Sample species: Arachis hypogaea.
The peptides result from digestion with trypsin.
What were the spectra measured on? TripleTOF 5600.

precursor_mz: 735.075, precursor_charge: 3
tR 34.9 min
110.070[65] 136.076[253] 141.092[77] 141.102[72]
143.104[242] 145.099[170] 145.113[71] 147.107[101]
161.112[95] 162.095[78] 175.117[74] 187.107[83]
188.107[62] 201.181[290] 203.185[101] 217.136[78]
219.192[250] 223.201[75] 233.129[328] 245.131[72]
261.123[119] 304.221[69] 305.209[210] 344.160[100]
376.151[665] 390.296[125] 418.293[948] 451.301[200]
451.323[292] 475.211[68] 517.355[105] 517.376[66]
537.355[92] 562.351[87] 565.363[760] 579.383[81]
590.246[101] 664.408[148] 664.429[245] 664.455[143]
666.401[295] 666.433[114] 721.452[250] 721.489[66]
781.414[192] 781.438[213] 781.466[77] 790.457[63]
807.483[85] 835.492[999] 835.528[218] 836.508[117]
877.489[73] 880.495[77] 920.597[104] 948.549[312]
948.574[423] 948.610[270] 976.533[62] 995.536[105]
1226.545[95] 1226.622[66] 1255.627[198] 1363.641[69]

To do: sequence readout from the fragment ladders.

Precursor neutral mass is 2202.203 Da (m/z 735.075, charge state 3+).

y series, reading in from the C-terminus, initial value water plus a proton (19.018):
y1 451.323: +432.305 = K(+304.21)
y2 579.383: +128.060 = Q
y3 666.401: +87.018 = S
y4 781.438: +115.037 = D
y5 880.495: +99.057 = V
y6 995.536: +115.041 = D
Whole peptide (MH+) minus the last y ion: 1207.67 = a stretch of undetermined residues

b ladder, starting at 1.007 for a proton, read from the N-terminus:
b1 418.293: +417.286 = L/I with the terminal +304.21
b2 565.363: +147.070 = F
b3 664.429: +99.066 = V
b4 721.452: +57.023 = G
b5 835.492: +114.040 = N
b6 948.574: +113.082 = L/I

Across the two ladders, b 948.574 to the complement of y 995.536: 260.11 = tentatively L/I + M(+15.99), or P + Y, order unknown

The steps fix (itraq8)-LFVGNL<260.11>DVDSQK(itraq8), where a mass stands for residues that they leave open. Read L as L or I.

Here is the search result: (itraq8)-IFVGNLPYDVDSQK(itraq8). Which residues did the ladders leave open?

260.11 = PY (calculated 260.116)
Peptide mass: 2202.215 Da (calculated).

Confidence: 99%
Fragment matches: imm. Y 136.076; internal-PY-CO 233.129; internal-PY 261.123; tag ion 305.209; internal-PYD 376.151; a1 390.296; b1 418.293; y1 451.323; y2-NH3 562.351; b2 565.363; y2 579.383; internal-PYDVD 590.246; b3 664.429; y3 666.401; b4 721.452; y4 781.438; b5 835.492; y5 880.495; b6 948.574; y6 995.536; y8 1255.627